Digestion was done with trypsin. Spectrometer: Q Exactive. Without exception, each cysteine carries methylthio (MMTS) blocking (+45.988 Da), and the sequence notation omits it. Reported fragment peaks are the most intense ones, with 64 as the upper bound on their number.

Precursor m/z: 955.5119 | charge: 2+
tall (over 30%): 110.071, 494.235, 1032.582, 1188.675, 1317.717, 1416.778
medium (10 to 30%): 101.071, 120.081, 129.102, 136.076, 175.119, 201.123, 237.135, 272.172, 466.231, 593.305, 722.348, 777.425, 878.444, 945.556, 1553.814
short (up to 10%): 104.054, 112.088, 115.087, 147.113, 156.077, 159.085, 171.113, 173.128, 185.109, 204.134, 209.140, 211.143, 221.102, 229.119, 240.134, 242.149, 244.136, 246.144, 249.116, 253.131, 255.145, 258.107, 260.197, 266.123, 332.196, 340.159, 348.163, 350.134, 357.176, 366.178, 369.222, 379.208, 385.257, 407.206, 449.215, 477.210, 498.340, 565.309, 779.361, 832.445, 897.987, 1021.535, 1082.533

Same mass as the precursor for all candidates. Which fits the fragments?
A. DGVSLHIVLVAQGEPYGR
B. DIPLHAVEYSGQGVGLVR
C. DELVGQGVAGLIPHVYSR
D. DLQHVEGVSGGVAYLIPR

The answer is D. Compare the matched b and y ions: 2 for A, 3 for B, 2 for C and 18 for D.

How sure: firm
Ion assignments:
- 175.119: y1
- 272.172: y2
- 385.257: y3
- 498.340: y4
- 945.556: y9
- 1032.582: y10
- 1188.675: y12
- 1317.717: y13
- 1416.778: y14
- 777.425: y15^2
- 897.987: y17^2
- 229.119: b2
- 357.176: b3
- 494.235: b4
- 593.305: b5
- 722.348: b6
- 779.361: b7
- 878.444: b8
- 255.145: y2-NH3
- 832.445: y16-H2O^2
- 477.210: b4-NH3
- 201.123: a2
- 565.309: a5
- 171.113: internal-VA
- 209.140: internal-HV-CO
- 211.143: internal-IP
- 237.135: internal-HV
- 242.149: internal-LQ
- 266.123: internal-QH
- 366.178: internal-HVE
- 379.208: internal-LQH
- 101.071: Imm-Q
- 110.071: Imm-H
- 112.088: Imm-R-NH3
- 136.076: Imm-Y